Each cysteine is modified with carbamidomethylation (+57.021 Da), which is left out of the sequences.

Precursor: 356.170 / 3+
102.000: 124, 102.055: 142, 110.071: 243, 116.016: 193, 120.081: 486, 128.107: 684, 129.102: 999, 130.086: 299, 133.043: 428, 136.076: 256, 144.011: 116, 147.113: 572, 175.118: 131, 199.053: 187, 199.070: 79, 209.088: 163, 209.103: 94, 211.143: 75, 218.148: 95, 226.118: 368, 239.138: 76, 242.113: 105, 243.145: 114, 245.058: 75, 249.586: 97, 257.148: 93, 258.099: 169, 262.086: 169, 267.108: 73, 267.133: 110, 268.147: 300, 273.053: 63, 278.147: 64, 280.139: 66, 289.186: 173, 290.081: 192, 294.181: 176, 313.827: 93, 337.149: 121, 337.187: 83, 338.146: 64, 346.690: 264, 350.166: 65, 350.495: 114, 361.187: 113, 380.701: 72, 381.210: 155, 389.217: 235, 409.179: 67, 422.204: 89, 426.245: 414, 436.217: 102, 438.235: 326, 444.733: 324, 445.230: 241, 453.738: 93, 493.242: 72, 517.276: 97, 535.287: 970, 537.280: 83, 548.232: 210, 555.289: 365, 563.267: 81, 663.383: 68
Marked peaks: 147.113 is y1, 294.181 is y2, 381.210 is y3, 438.235 is y4, 535.287 is y5, 268.147 is y5++, 663.383 is y6, 389.217 is y7++, 453.738 is y8++, 290.081 is b2, 129.102 is y1-H2O, 130.086 is y1-NH3, 517.276 is y5-H2O, 380.701 is y7-NH3++, 444.733 is y8-H2O++, 258.099 is b4-NH3++, 133.043 is a1, 262.086 is a2, 350.166 is p-H2O+++, 350.495 is p-NH3+++, 242.113 is internal-PGS, 243.145 is internal-NK, 102.055 is Imm-E, 120.081 is Imm-F
Hits:
1. CENKPGSFK, 0.99
Modifications: only the fixed ones | Elemental formula: C45H71N13O15S | Share of listed intensity explained: 52% | Bond coverage: 8 of 8 | Protein match: Latent-transforming growth factor beta-binding protein 3 (LTBP3, Q9NS15) | Location: 718-726 | Order not fixed by the main ion series: none

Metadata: The sample was taken from Homo sapiens. Proteins were cut into peptides with trypsin. Method used for fragmentation: HCD.